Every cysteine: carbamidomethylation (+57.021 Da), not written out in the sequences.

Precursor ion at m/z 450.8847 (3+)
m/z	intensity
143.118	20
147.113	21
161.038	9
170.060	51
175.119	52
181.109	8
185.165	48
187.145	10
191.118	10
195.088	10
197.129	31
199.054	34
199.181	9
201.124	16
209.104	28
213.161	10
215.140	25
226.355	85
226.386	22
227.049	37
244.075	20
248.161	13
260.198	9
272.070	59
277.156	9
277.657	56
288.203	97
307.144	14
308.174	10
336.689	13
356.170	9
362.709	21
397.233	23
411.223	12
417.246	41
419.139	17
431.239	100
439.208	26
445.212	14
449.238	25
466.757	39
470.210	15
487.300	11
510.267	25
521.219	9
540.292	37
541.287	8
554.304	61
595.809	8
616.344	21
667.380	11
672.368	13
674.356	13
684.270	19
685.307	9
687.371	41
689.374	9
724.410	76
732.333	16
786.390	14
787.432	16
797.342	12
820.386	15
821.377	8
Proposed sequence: CQ[Ammonia-loss]FAHGIHELR
Match confidence: probable
Competing matches: -
PTMs: ammonia loss on Q2
Molecular formula: C59H87N19O16S
Monoisotopic mass: 1349.6299 Da
Error: +1.8 ppm
Bonds covered: 9 of 10
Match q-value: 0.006
Protein match: mRNA decay activator protein ZFP36L1 (ZFP36L1, Q07352)
Residues: 135-145
Organism: Homo sapiens
Observed mass: 1349.632 Da
Peak identities:
175.119 y1
181.109 AH-CO internal
195.088 HG internal
209.104 AH internal
244.075 a2
272.070 b2
277.657 y4++
288.203 y2
308.174 HGI internal
356.170 FAH internal
362.709 y6++
417.246 y3
419.139 b3
431.239 y7++
445.212 p-NH3+++
466.757 y8++
540.292 y9++
554.304 y4
595.809 y10++
724.410 y6
797.342 b7

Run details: Biological source: Homo sapiens. Sample conditions: strain: MCF7; material: cells; extract: pan-14-3-3 immunoprecipitation. Protease for the digest: trypsin. Recorded with HCD fragmentation (instrument: Orbitrap Exploris 480).